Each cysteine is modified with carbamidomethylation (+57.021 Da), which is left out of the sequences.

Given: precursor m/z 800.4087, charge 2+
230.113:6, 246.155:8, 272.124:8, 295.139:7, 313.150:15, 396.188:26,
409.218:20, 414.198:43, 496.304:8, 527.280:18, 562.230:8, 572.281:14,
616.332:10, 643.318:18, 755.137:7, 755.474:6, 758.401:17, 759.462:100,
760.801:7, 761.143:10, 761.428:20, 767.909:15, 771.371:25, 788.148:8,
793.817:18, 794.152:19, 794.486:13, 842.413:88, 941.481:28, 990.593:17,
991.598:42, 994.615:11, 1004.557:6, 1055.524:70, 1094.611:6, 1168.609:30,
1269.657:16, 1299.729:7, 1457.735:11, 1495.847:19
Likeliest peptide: [Carbamyl]-VSTTLNVAQAYYAR
Chance of being right: 99%
Chemical formula: C70H110N20O23
Calculated monoisotopic mass: 1598.8053 Da
Precursor neutral mass: 1598.803 Da
Order taken from the database: A13-R14
Labelled peaks: b2 230.113 | y2 246.155 | b3-H2O 313.150 | y3 409.218 | b4-H2O 414.198 | b5-H2O 527.280 | y4 572.281 | y5 643.318 | b7 758.401 | y6 771.371 | y7 842.413 | y8 941.481 | y9 1055.524 | y10 1168.609 | y11 1269.657 | y13 1457.735

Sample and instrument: In terms of species, the sample is from Homo sapiens. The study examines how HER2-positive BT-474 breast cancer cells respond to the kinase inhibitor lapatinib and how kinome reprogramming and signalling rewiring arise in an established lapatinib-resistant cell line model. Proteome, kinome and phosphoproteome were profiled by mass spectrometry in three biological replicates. Experimental condition: strain: BT-474; material: cultured breast cancer cells; extract: full proteome, hydrophilic strong anion exchange fractionation; fraction: 3. The protein sample was treated with trypsin for digestion. Fragmentation type: HCD.